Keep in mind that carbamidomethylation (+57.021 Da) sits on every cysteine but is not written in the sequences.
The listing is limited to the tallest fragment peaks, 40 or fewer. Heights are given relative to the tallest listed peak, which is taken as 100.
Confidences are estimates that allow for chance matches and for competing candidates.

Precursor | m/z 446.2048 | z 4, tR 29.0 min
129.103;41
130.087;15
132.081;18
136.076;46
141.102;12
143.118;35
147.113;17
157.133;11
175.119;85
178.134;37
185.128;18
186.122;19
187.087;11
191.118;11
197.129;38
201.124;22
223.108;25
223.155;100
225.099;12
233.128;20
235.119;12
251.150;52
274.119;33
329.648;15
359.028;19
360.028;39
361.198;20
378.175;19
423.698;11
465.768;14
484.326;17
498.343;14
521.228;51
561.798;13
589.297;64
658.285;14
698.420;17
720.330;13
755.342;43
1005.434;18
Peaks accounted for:
175.119 → y1 +R
361.198 → y2 +W
521.228 → y3 +C
658.285 → y4 +H
329.648 → y4++
755.342 → y5 +P
378.175 → y5++
1005.434 → y7 +SY
251.150 → b2 +HI
423.698 → b7-H2O++
223.155 → a2
225.099 → internal-HS
235.119 → internal-PH
136.076 → imm Y
Plausible peptides:
1. HIPYEHSYPHCWR (0.99)
Mods: only the fixed ones
Chemical formula: C82H108N24O20S
Intensity explained: 46%
Backbone bonds with an ion: 7 of 12
Organism: Streptomyces peucetius
Observed mass: 1780.790 Da
Residues whose order the peaks leave open: H1-I2, P3-H6, S7-Y8

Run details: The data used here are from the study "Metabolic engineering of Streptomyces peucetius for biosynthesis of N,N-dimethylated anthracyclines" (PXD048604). This one is from Streptomyces peucetius subsp. caesius. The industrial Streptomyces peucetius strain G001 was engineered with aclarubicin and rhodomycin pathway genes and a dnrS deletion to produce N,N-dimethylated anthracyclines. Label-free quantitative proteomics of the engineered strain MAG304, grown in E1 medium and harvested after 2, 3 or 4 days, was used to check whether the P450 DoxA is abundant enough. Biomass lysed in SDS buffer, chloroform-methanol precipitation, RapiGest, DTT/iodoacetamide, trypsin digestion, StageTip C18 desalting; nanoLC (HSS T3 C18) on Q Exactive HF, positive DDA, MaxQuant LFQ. For digestion, trypsin was used. Fragmentation: HCD; instrument: Q Exactive HF.